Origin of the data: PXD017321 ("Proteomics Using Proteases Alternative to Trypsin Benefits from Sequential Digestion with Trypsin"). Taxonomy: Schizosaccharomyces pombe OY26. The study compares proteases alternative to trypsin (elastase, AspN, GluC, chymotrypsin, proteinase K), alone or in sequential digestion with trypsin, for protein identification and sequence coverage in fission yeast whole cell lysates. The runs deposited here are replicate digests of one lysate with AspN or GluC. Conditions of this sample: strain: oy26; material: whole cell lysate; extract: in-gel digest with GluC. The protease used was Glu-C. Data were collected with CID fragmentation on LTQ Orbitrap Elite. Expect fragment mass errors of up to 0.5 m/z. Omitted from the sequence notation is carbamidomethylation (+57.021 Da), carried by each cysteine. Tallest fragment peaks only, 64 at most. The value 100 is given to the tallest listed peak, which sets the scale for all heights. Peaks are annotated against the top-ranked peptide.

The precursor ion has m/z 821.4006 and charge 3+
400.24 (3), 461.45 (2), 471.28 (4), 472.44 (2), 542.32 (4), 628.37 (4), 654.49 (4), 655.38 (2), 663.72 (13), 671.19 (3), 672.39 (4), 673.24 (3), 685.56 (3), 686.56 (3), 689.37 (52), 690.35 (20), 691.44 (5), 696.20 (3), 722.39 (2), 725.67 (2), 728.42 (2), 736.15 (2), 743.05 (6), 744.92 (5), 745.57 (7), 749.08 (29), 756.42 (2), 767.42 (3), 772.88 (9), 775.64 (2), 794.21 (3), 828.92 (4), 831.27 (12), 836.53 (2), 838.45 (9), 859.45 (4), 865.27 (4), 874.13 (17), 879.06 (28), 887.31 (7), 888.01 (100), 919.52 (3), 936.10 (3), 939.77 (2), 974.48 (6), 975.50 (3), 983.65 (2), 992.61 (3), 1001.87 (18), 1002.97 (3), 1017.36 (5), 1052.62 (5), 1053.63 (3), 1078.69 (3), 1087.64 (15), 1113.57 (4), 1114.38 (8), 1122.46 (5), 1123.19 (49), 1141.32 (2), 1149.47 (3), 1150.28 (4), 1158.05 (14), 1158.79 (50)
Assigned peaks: 689.37 y7; 859.45 y9; 974.48 y10; 767.42 b7; 1052.62 b10; 663.72 b13(2+); 831.27 b16(2+); 936.10 b18(2+); 1001.87 b19(2+); 1158.05 b23(2+); 690.35 y7+i; 975.50 y10+i; 1053.63 b10+i
ID: LVDGLLRDGLSDAYDGLPMGNAAE, 0.99
Molecular formula: C105H168N28O38S
Calculated monoisotopic mass: 2461.1795 Da
Matched intensity: 25%
Bonds covered: 10 of 23
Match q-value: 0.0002
Taxon: Schizosaccharomyces pombe
Residues the ladder does not order: L1-R7, D8-L10, S11-A13, G20-A23